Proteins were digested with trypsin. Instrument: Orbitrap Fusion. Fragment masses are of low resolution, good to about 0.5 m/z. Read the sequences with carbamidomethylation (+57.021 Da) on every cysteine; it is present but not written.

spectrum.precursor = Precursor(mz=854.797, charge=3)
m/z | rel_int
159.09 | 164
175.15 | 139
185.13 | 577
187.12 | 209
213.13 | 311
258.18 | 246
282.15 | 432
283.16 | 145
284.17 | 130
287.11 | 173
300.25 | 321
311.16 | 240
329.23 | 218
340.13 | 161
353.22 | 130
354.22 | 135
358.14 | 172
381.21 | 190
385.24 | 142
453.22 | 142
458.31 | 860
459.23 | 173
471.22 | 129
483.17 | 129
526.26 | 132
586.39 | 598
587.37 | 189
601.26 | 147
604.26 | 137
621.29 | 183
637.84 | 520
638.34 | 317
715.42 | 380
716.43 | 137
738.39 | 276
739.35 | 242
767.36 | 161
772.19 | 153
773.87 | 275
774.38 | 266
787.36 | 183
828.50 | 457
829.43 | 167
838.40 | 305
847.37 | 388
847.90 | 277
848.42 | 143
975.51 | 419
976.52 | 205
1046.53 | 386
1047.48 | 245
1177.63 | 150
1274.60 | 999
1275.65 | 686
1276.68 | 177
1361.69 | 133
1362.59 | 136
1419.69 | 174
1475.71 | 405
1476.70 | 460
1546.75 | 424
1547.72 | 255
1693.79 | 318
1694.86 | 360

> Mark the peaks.
175.15 y(1) +R | 458.31 y(4) +PSV | 586.39 y(5) +K | 715.42 y(6) +E | 358.14 y(6)++ | 828.50 y(7) +L | 975.51 y(8) +F | 1046.53 y(9) +A | 1177.63 y(10) +M | 1274.60 y(11) +P | 637.84 y(11)++ | 1361.69 y(12) +S | 1475.71 y(14) +GG | 1546.75 y(15) +A | 773.87 y(15)++ | 1693.79 y(16) +F | 847.37 y(16)++ | 213.13 b(2) +IV | 300.25 b(3) +S | 601.26 b(13)++ | 838.40 y(16)-H2O++ | 282.15 b(3)-H2O | 381.21 b(4)-H2O | 185.13 a(2) | 738.39 y(14)++ or b(8)-H2O | 459.23 y(4) M+1 | 587.37 y(5) M+1 | 716.43 y(6) M+1 | 829.43 y(7) M+1 | 976.52 y(8) M+1 | 1047.48 y(9) M+1 | 1275.65 y(11) M+1 | 1362.59 y(12) M+1 | 1476.70 y(14) M+1 | 1547.72 y(15) M+1 | 1694.86 y(16) M+1

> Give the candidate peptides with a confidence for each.
IVSVAANTIFAGGSPMAFLEKPSVR
Probability: 99%
Also possible: none

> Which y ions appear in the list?
y1, y4, y5, y6, y7, y8, y9, y10, y11, y12, y14, y15 and y16.

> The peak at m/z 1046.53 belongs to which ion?
Ion: y(9). m/z: 1046.53. Corresponds to the last 9 residues (AFLEKPSVR), charge 1+.